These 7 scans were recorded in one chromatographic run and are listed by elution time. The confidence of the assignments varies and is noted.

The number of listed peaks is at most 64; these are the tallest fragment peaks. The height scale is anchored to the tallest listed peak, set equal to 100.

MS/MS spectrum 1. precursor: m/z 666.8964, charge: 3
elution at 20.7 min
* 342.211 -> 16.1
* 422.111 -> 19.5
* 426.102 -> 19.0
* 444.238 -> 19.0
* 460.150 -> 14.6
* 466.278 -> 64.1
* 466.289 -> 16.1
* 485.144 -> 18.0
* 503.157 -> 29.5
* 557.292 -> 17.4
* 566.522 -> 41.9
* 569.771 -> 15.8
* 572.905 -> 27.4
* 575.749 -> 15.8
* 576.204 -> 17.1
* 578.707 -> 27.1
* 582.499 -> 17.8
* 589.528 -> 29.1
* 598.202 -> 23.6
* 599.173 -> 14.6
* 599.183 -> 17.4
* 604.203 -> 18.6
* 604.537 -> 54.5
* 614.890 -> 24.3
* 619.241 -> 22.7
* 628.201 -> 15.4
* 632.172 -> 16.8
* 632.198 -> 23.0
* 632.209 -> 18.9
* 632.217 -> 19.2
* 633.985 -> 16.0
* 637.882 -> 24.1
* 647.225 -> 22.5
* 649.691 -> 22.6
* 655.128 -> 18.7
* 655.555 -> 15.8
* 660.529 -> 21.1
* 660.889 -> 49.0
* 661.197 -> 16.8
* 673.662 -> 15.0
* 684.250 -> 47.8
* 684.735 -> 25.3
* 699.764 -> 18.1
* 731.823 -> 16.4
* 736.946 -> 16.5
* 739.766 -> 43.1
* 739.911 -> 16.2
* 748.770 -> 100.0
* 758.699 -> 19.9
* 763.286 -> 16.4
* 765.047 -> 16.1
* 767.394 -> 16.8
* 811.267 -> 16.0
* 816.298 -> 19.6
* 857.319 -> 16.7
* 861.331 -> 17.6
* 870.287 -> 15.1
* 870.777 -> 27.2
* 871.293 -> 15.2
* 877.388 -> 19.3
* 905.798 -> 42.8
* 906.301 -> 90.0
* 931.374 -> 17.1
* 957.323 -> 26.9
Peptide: STAY(+79.97)EDY(+79.97)Y(+79.97)YHPPPR (40%); alternatively STAY(+79.97)EDY(+79.97)YY(+79.97)HPPPR (25%); alternatively STAY(+79.97)EDYY(+79.97)Y(+79.97)HPPPR (5%)
Fragment annotation, taking the likeliest candidate:
| m/z | ion |
|---|---|
| 466.278 | y4 |
| 684.250 | y9(2+) |
| 748.770 | y10(2+) |
| 870.287 | y11(2+) |
| 905.798 | y12(2+) |
| 503.157 | b4 |
| 632.198 | b5 |
| 739.766 | y10-18(2+) |
| 485.144 | b4-18 |
| 604.203 | a5 |
| 660.889 | parent-18(3+) |
| 906.301 | y12(2+) iso1 |

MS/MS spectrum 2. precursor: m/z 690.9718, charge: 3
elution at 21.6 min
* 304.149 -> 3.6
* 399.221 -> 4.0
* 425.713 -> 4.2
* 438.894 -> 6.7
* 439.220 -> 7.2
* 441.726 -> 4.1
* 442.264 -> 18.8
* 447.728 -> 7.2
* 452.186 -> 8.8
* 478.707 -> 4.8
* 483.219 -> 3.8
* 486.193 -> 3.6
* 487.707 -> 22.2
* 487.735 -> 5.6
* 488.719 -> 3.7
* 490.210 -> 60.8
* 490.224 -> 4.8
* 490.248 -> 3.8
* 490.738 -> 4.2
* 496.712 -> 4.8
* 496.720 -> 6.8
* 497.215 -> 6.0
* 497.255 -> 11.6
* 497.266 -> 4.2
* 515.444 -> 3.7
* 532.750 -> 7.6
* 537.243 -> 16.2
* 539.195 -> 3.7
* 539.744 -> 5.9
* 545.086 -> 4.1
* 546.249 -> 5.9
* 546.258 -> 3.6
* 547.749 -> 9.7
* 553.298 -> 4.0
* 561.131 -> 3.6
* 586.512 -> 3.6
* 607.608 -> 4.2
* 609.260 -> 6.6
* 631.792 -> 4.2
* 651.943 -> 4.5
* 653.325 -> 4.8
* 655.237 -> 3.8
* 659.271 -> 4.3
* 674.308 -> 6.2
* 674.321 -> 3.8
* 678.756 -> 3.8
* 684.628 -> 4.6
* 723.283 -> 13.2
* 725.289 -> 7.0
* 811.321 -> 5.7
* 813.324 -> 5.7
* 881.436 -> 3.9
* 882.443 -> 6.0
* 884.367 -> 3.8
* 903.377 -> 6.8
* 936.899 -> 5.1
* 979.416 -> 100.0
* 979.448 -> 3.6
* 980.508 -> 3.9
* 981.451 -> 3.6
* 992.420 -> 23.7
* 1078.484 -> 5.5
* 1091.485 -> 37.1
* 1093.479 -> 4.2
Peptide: RSSQPS(+79.97)PTAVPASDS(+79.97)PPTK via the M+1 peak (30%); alternatively RSS(+79.97)QPSPTAVPASDS(+79.97)PPTK via the M+1 peak (30%); alternatively RS(+79.97)SQPSPTAVPASDS(+79.97)PPTK via the M+1 peak (25%)
Fragment annotation, taking the likeliest candidate:
| m/z | ion |
|---|---|
| 442.264 | y4 |
| 609.260 | y5 |
| 811.321 | y7 |
| 979.416 | y9 |
| 490.210 | y9(2+) |
| 1078.484 | y10 |
| 539.744 | y10(2+) |
| 674.308 | y13(2+) |
| 723.283 | b6 |
| 992.420 | b9 |
| 496.712 | b9(2+) |
| 1091.485 | b10 |
| 546.249 | b10(2+) |
| 881.436 | y9-98 |
| 980.508 | y10-98 |
| 903.377 | b8-18 |
| 452.186 | b8-18(2+) |
| 447.728 | b9-98(2+) |
| 487.707 | b9-18(2+) |
| 497.255 | b10-98(2+) |
| 537.243 | b10-18(2+) |
| 684.628 | parent-18(3+) |
| 497.215 | b9(2+) iso1 |
| 882.443 | y9-98 iso1 |

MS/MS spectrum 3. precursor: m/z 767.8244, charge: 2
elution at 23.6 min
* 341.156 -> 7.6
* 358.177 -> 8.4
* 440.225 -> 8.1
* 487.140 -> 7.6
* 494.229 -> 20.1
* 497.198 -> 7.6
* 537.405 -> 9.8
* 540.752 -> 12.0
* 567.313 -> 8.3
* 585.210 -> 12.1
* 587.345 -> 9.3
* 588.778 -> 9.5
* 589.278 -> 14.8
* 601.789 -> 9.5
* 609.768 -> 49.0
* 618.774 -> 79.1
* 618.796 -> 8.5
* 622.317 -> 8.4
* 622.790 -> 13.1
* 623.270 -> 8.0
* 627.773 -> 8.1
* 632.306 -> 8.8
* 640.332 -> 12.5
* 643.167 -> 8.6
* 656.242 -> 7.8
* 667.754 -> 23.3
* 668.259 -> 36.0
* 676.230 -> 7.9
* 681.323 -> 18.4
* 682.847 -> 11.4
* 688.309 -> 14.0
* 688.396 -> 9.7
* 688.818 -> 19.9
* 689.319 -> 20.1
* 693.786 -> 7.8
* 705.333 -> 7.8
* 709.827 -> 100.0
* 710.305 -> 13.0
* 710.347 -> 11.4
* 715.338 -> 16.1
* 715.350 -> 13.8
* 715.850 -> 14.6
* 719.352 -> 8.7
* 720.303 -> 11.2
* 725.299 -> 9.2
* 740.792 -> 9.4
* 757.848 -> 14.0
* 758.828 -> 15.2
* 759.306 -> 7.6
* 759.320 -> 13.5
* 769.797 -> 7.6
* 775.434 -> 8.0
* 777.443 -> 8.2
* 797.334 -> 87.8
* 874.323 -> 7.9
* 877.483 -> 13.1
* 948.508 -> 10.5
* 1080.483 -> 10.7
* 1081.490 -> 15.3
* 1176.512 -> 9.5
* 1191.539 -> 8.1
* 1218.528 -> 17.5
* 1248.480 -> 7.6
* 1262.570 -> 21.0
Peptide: SISS(+79.97)PSVSSETMDK (75%); alternatively SIS(+79.97)SPSVSSETMDK (10%)
Fragment annotation, taking the likeliest candidate:
| m/z | ion |
|---|---|
| 494.229 | y4 |
| 623.270 | y5 |
| 710.305 | y6 |
| 797.334 | y7 |
| 1080.483 | y10 |
| 540.752 | y10(2+) |
| 667.754 | y12(2+) |
| 618.774 | y12-98(2+) |
| 640.332 | b7-98 |
| 720.303 | b7-18 |
| 758.828 | parent-18(2+) |
| 759.306 | parent-17(2+) |
| 668.259 | y12(2+) iso1 |

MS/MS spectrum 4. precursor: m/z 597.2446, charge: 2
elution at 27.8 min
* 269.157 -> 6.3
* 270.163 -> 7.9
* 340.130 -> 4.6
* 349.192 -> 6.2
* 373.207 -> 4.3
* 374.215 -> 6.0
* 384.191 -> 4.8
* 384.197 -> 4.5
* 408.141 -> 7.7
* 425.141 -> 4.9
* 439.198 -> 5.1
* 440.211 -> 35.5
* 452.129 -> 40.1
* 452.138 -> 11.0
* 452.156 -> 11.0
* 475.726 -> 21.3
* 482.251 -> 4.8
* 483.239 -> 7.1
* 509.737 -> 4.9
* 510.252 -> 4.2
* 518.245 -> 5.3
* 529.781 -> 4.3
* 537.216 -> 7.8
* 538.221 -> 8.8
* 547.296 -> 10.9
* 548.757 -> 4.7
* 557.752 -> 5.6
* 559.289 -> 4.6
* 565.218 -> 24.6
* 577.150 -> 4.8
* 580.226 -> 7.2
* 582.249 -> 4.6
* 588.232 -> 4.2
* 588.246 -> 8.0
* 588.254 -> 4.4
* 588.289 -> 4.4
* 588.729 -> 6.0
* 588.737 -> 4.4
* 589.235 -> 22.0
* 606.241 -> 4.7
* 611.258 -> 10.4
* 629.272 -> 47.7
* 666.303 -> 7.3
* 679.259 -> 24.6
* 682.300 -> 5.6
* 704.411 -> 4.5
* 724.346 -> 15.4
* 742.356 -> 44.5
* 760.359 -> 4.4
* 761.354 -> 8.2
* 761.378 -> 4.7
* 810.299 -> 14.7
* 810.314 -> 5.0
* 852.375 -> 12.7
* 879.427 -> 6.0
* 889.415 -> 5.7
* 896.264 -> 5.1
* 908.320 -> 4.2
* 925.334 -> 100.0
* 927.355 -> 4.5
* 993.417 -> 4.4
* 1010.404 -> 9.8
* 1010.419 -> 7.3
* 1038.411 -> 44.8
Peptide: Y(+79.97)AHLNMDLH (99%)
Fragment annotation:
| m/z | ion |
|---|---|
| 269.157 | y2 |
| 384.191 | y3 |
| 629.272 | y5 |
| 742.356 | y6 |
| 879.427 | y7 |
| 440.211 | y7(2+) |
| 475.726 | y8(2+) |
| 452.129 | b3 |
| 565.218 | b4 |
| 679.259 | b5 |
| 340.130 | b5(2+) |
| 810.299 | b6 |
| 925.334 | b7 |
| 1038.411 | b8 |
| 611.258 | y5-18 |
| 724.346 | y6-18 |
| 1010.419 | a8 |
| 588.232 | parent-18(2+) |
| 588.729 | parent-17(2+) |

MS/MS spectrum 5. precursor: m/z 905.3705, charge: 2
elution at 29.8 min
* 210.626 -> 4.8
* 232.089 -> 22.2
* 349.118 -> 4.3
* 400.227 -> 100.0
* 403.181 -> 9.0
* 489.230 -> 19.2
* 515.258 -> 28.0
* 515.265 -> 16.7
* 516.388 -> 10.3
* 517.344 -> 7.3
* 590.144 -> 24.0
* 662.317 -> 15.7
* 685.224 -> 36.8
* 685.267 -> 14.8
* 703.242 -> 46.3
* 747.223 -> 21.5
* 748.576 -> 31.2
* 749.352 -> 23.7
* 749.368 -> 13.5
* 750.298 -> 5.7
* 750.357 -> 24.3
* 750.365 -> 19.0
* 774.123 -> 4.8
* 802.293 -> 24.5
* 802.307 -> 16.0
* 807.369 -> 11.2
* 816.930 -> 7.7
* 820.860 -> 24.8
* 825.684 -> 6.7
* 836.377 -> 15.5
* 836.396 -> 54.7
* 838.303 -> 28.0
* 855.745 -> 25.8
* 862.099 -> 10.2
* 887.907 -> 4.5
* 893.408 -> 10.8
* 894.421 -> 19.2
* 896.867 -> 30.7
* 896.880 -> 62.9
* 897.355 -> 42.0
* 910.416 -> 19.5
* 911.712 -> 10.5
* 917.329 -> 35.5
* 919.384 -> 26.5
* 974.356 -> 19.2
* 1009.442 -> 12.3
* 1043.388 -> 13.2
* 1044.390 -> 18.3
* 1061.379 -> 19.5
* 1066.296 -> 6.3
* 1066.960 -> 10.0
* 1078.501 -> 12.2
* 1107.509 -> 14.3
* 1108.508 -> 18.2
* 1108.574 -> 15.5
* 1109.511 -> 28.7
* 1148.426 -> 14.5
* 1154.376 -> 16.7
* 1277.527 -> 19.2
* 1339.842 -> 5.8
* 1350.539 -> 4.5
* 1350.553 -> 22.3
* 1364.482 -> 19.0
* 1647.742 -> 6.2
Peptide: GISDSY(+79.97)VDGSSFDPQR (99%)
Fragment annotation:
| m/z | ion |
|---|---|
| 400.227 | y3 |
| 515.258 | y4 |
| 662.317 | y5 |
| 749.352 | y6 |
| 836.396 | y7 |
| 893.408 | y8 |
| 1107.509 | y10 |
| 1350.539 | y11 |
| 703.242 | b6 |
| 802.307 | b7 |
| 917.329 | b8 |
| 974.356 | b9 |
| 1061.379 | b10 |
| 1148.426 | b11 |
| 685.224 | b6-18 |
| 1043.388 | b10-18 |
| 896.867 | parent-17(2+) |
| 403.181 | int(ISDS) |
| 1108.508 | y10 iso1 |

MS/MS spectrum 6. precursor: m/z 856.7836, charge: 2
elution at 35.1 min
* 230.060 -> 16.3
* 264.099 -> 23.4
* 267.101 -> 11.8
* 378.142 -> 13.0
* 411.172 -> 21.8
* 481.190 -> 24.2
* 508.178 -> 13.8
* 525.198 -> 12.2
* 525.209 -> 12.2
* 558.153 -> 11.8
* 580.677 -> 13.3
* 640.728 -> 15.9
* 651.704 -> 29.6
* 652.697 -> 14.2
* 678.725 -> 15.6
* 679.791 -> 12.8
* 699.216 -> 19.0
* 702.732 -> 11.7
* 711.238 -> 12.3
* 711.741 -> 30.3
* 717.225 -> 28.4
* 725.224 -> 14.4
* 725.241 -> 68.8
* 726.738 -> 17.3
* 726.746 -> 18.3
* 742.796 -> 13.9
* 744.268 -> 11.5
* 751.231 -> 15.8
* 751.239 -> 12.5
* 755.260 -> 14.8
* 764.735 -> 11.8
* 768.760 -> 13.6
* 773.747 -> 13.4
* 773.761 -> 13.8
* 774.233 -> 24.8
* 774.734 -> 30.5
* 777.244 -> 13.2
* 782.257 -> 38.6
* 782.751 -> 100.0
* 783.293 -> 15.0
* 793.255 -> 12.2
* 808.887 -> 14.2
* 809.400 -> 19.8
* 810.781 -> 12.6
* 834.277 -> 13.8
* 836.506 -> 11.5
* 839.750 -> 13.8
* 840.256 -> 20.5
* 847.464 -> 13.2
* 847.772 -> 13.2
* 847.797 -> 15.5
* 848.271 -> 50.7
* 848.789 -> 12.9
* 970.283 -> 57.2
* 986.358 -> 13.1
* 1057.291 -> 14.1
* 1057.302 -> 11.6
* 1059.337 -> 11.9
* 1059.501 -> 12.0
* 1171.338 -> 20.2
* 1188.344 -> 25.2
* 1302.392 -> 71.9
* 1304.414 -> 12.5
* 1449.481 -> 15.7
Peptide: GGHMDDGGY(+79.97)SMNFNM (65%)
Fragment annotation:
| m/z | ion |
|---|---|
| 264.099 | y2 |
| 411.172 | y3 |
| 525.209 | y4 |
| 970.283 | b9 |
| 1057.302 | b10 |
| 1188.344 | b11 |
| 1302.392 | b12 |
| 651.704 | b12(2+) |
| 1449.481 | b13 |
| 725.241 | b13(2+) |
| 782.257 | b14(2+) |
| 508.178 | y4-17 |
| 773.747 | b14-17(2+) |
| 847.772 | parent-18(2+) |
| 848.271 | parent-17(2+) |

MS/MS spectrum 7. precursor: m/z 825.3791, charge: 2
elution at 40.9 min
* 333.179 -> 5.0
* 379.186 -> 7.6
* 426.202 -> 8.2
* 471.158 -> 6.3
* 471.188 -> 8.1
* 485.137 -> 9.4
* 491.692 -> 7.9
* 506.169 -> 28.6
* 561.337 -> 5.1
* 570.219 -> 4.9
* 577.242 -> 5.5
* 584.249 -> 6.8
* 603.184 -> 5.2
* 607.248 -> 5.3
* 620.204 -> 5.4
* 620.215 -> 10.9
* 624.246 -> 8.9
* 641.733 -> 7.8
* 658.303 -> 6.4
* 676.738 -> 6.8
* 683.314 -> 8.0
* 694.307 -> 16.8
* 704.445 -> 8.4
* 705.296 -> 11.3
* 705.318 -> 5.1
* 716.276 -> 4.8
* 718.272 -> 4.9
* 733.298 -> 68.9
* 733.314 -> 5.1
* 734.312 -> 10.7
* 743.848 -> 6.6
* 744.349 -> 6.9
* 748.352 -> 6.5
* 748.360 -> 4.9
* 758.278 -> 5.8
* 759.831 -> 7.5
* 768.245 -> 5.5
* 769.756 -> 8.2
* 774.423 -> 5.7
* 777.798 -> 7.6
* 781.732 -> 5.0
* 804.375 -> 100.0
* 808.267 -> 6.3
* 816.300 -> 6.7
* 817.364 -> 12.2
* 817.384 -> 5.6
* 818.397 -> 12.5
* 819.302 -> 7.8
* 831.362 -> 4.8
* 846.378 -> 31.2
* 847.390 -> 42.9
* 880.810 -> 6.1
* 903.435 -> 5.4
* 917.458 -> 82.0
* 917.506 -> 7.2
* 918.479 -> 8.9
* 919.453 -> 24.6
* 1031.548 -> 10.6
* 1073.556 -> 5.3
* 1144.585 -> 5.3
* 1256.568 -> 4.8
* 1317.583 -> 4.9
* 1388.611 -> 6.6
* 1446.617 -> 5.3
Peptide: YVY(+79.97)NIIGGLDEEGK (98%)
Fragment annotation:
| m/z | ion |
|---|---|
| 333.179 | y3 |
| 577.242 | y5 |
| 804.375 | y8 |
| 917.458 | y9 |
| 1144.585 | y11 |
| 694.307 | y12(2+) |
| 743.848 | y13(2+) |
| 506.169 | b3 |
| 620.215 | b4 |
| 733.298 | b5 |
| 846.378 | b6 |
| 1317.583 | b11 |
| 1446.617 | b12 |
| 603.184 | b4-17 |
| 716.276 | b5-17 |
| 584.249 | int(Y(+79.97)NII) |
| 744.349 | y13(2+) iso1 |

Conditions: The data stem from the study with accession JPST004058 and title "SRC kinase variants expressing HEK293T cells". The material is from Homo sapiens. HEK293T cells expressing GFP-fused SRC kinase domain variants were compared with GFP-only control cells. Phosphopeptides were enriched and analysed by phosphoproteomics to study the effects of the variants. Recorded for this sample: strain: HEK293T; material: cell lysate; extract: TiO2 phosphopeptide enrichment. Digestion: trypsin.